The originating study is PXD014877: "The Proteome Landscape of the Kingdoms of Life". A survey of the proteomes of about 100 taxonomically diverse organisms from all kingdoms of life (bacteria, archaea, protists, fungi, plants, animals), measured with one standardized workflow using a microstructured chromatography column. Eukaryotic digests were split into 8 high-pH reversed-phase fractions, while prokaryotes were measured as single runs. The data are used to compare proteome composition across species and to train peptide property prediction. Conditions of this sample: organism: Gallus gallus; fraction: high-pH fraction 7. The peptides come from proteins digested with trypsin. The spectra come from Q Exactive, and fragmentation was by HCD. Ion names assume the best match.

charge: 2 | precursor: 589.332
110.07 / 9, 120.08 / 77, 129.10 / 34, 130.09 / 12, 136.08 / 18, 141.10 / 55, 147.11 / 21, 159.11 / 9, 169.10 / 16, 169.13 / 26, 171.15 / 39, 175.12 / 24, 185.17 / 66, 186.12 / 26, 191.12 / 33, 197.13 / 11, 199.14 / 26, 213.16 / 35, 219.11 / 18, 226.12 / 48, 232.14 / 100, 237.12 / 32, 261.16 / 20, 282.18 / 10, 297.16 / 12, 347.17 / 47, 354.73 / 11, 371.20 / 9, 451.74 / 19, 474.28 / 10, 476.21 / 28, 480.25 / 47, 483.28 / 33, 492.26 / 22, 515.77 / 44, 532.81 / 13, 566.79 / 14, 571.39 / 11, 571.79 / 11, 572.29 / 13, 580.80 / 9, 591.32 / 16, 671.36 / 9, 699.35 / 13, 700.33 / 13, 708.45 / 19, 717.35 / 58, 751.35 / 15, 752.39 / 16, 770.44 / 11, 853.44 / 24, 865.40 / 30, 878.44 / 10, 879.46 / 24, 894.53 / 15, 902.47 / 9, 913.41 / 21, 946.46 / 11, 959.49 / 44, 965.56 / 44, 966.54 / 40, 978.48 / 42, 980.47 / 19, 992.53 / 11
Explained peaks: imm F at 120.08, y1-H2O+ at 129.10, y8+ at 879.46, y1+ at 147.11, y2+ at 261.16, y1-NH3+ at 130.09, y9+ at 992.53, b7+ at 770.44, b2-NH3+ at 282.18, b6+ at 671.36
Sequence: K[+57.0215]LAVDSVFNK
Confidence in the match: 40%
Next best: none found
Measured neutral mass: 1176.649 Da